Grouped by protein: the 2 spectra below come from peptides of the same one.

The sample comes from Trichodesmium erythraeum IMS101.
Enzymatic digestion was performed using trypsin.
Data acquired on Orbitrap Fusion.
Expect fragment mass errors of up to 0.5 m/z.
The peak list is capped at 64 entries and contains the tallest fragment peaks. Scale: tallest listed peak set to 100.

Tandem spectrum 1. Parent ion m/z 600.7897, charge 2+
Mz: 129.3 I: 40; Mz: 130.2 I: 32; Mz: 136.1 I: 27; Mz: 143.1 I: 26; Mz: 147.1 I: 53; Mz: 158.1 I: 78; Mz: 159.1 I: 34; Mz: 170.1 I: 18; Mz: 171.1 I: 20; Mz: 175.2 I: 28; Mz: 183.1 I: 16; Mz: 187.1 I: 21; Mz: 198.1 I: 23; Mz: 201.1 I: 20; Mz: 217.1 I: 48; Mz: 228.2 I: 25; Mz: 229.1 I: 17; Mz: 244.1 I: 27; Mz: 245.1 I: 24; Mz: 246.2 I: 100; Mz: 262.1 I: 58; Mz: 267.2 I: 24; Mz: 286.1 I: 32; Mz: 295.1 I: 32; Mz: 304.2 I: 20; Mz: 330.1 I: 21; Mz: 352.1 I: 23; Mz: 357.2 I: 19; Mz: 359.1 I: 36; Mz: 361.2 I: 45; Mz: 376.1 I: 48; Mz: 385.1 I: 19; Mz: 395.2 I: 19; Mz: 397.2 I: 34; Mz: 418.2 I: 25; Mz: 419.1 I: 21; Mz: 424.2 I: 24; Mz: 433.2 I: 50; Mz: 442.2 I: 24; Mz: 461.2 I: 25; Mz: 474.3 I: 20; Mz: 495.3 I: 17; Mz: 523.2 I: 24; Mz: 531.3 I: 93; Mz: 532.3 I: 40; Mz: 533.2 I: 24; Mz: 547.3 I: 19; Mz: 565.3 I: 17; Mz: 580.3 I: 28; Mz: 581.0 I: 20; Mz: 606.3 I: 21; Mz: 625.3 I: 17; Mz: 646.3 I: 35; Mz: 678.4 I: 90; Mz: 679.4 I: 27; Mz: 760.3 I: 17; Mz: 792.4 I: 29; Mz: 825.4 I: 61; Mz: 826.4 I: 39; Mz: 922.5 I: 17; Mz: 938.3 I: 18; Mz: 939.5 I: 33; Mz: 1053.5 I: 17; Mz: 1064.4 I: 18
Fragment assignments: 147.1 is y1 +K, 246.2 is y2 +V, 361.2 is y3 +D, 474.3 is y4 +L, 531.3 is y5 +G, 678.4 is y6 +F, 825.4 is y7 +F, 939.5 is y8 +N, 1053.5 is y9 +N, 262.1 is b2 +M[Oxidation]N, 376.1 is b3 +N, 523.2 is b4 +F, 228.2 is y2-18, 922.5 is y8-17, 244.1 is b2-18, 359.1 is b3-17, 938.3 is b8-17, 495.3 is a4, 532.3 is y5 13C, 679.4 is y6 13C, 826.4 is y7 13C
Leading candidate: M[Oxidation]NNFFGLDVK
Confidence: confident

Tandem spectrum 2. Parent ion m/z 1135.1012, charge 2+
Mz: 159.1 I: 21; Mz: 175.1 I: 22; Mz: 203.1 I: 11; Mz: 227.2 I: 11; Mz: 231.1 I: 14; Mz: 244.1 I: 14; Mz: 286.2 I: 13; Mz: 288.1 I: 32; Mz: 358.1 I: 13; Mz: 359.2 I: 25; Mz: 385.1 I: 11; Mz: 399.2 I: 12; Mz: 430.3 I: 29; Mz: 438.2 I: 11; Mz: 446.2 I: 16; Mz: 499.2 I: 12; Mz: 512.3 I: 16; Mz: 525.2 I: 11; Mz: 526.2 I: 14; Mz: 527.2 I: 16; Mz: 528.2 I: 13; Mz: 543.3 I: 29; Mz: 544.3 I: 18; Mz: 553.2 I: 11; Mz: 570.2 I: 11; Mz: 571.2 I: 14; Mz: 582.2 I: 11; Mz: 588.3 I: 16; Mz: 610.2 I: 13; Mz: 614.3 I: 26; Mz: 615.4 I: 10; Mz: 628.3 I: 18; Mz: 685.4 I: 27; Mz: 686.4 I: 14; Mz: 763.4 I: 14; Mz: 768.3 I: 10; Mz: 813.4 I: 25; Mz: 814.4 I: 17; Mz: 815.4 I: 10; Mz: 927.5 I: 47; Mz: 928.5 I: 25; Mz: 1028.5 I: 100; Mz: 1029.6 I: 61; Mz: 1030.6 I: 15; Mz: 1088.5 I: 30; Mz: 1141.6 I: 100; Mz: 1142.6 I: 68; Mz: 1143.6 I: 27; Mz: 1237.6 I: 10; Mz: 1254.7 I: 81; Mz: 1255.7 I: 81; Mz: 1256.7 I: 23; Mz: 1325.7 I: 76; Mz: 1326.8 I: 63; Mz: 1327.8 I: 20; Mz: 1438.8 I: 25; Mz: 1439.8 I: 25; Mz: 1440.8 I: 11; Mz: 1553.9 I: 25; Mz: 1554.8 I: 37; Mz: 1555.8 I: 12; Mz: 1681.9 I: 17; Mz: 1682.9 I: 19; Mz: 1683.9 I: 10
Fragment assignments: 175.1 is y1 +R, 288.1 is y2 +I, 359.2 is y3 +A, 430.3 is y4 +A, 543.3 is y5 +L, 614.3 is y6 +A, 685.4 is y7 +A, 813.4 is y8 +Q, 927.5 is y9 +N, 1028.5 is y10 +T, 1141.6 is y11 +L, 1254.7 is y12 +L, 1325.7 is y13 +A, 1438.8 is y14 +L, 1553.9 is y15 +D, 1681.9 is y17 +GA, 231.1 is b2 +TE, 588.3 is b5 +GWN, 526.2 is y5-17, 1237.6 is y12-17, 570.2 is b5-18, 571.2 is b5-17, 628.3 is b6-17, 203.1 is a2, 446.2 is a4, 159.1 is immonium W, 615.4 is y6 13C, 686.4 is y7 13C, 928.5 is y9 13C, 1029.6 is y10 13C, 1142.6 is y11 13C, 1326.8 is y13 13C, 1682.9 is y17 13C
Leading candidate: TEGWNGADLALLTNQAALAAIR
Confidence: confident

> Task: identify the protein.
Vesicle-fusing ATPase (Tery_2337, Q112L7).

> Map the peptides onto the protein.
MNNFFGLDVK (1-10), TEGWNGADLALLTNQAALAAIR (574-595).

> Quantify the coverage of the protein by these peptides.
Residues covered: 32; residues in the protein: 639; coverage: 5%.